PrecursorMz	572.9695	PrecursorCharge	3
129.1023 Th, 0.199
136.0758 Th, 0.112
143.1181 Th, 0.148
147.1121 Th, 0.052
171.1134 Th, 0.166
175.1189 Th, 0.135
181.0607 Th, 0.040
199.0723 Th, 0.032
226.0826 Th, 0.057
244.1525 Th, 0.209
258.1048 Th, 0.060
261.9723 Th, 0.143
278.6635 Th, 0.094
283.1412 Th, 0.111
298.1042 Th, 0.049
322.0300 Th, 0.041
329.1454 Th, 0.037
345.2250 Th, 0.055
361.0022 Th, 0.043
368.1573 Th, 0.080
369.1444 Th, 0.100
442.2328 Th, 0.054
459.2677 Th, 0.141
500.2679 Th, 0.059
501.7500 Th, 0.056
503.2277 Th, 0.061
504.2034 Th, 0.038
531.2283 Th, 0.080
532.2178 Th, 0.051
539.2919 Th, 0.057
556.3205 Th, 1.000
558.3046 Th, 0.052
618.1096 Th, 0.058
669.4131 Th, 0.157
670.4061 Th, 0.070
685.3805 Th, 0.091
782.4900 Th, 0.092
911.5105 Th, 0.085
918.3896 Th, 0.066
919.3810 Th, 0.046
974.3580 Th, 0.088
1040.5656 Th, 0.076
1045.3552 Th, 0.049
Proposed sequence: QDAAYKEEILPNAVR (99%)
Modifications: none
Chemical formula: C75H121N21O25
Precursor mass error: +1.4 ppm
Intensity explained: 58%
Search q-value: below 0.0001
Source protein: Probable transketolase (tkt, P22976)
Taxon: Streptococcus pneumoniae
Neutral mass: 1715.887 Da
Peak annotations:
| m/z | ion |
|---|---|
| 556.3205 | y_5 |
| 171.1134 | AV internal |
| 143.1181 | AV-CO internal |
| 459.2677 | y_4 |
| 175.1189 | y_1 |
| 136.0758 | imm. Y |
| 283.1412 | PNA internal |
| 369.1444 | b_4-NH3 |
| 278.6635 | y_5²⁺ |
| 782.4900 | y_7 |
| 368.1573 | b_4-H2O |
| 1040.5656 | y_9 |
| 918.3896 | b_8-NH3 |
| 500.2679 | KEEI internal |
| 226.0826 | b_2-H2O |
| 539.2919 | y_5-NH3 |
| 345.2250 | y_3 |
| 298.1042 | b_3-NH3 |

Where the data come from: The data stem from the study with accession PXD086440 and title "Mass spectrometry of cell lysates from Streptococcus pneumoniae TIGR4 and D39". Species in the dataset: Streptococcus pneumoniae TIGR4 and Streptococcus pneumoniae D39. Sample details: strain: TIGR4; genotype: wild type; material: cell lysate; extract: size-exclusion fractions 4-5, >10 kDa, SDS-PAGE band. The proteins had been digested by trypsin. The measurements were made on Q Exactive HF.